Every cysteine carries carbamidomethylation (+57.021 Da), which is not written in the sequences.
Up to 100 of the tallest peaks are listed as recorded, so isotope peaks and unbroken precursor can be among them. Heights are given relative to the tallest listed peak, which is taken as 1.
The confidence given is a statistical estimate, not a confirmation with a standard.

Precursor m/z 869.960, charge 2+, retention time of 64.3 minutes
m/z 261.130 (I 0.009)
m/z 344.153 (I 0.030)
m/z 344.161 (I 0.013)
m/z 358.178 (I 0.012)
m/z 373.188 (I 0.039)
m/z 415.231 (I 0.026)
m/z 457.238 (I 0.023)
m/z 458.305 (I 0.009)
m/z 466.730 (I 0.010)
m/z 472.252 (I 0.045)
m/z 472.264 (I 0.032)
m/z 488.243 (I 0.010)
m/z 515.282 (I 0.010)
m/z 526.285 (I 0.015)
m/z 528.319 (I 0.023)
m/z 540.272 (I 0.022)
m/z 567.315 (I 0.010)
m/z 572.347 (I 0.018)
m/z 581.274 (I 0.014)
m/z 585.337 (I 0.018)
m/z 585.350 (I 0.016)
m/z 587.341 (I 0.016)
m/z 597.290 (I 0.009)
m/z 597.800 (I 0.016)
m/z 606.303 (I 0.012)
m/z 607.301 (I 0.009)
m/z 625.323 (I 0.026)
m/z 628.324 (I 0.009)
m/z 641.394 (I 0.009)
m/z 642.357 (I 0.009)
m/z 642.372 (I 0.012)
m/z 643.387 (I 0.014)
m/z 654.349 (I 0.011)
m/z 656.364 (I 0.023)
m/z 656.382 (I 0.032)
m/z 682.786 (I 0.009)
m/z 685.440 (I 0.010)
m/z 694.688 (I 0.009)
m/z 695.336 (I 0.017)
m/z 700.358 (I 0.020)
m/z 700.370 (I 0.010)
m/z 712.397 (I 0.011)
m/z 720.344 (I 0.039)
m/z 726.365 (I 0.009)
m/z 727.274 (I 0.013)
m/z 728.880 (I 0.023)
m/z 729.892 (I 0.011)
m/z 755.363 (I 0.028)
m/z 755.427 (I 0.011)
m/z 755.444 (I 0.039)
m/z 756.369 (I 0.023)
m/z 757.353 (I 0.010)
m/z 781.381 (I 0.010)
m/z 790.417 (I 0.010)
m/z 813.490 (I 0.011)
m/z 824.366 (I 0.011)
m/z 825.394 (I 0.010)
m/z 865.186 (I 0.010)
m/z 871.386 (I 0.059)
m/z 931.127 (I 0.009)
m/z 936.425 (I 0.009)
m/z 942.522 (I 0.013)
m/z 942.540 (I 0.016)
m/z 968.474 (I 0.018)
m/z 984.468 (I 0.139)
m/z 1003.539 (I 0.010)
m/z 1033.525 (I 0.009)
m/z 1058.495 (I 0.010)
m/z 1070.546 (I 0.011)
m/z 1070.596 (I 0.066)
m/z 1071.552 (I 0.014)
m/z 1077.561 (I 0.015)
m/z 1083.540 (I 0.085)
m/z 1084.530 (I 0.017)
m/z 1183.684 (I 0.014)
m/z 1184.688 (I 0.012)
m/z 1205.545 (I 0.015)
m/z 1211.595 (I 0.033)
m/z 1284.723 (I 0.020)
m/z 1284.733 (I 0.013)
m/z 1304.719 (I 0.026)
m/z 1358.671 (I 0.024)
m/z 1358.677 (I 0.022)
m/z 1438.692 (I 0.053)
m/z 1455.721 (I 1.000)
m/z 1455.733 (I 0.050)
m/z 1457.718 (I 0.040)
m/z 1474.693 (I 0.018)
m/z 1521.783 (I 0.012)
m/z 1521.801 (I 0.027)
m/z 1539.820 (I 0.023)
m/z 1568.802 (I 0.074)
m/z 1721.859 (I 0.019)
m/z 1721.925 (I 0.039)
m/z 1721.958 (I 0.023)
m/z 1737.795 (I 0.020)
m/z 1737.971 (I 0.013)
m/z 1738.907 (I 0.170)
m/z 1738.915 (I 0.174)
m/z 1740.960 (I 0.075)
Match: LGIPFQVIDMSDLYK (firm)
Calculated monoisotopic mass: 1737.9011 Da
Bond coverage: 7 of 14
Species: Chryseobacterium nematophagum
Precursor neutral mass: 1737.905 Da
Peaks accounted for:
* 625.323 = y5
* 984.468 = y8
* 1083.540 = y9
* 1211.595 = y10
* 606.303 = y10 2+
* 1358.671 = y11
* 1455.721 = y12
* 1568.802 = y13
* 528.319 = b5
* 656.382 = b6
* 755.444 = b7
* 597.290 = y10-H2O 2+
* 1438.692 = y12-NH3
* 1738.907 = precursor
* 373.188 = int PFQ
* 415.231 = int GIPF
* 472.252 = int PFQV
* 585.337 = int PFQVI
* 700.370 = int PFQVID

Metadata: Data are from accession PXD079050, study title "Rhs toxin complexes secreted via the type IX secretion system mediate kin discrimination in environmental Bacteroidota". The sample was prepared from Chryseobacterium nematophagum. Sample conditions: material: culture supernatant (secreted proteins); time: overnight culture; extract: TCA precipitation. enzyme=trypsin. Instrument | timsTOF HT.